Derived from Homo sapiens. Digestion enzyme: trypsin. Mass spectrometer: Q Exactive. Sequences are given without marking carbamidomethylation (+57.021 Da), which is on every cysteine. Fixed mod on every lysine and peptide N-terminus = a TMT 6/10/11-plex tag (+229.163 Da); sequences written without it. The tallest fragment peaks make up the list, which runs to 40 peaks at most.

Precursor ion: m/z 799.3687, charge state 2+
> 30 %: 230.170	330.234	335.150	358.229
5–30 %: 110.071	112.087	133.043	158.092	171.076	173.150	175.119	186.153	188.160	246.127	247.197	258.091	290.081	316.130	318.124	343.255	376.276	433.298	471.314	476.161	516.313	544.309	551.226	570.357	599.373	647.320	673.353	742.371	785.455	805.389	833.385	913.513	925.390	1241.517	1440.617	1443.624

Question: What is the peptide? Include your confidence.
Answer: QWECLTSECR - 0.99

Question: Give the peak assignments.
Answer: 112.087 (immonium R-NH3) | 133.043 (immonium C(cam)) | 158.092 (y1-NH3) | 175.119 (y1) | 230.170 (intact tag) | 318.124 (y2-NH3) | 330.234 (a1) | 335.150 (y2) | 358.229 (b1) | 476.161 (int. WEC) | 516.313 (a2) | 544.309 (b2) | 551.226 (y4) | 673.353 (b3) | 805.389 (a4) | 833.385 (b4) | 925.390 (y7)

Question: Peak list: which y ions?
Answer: y1, y2, y4 and y7.

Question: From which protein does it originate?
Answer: Proteasome adapter and scaffold protein ECM29 (ECPAS, Q5VYK3), residues 1803 to 1812.

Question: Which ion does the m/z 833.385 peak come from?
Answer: That's b4 at m/z 833.385, in other words the first 4 residues (QWEC), charge 1+.

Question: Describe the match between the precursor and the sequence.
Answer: Theoretical m/z 799.3687; mass error +0.1 ppm.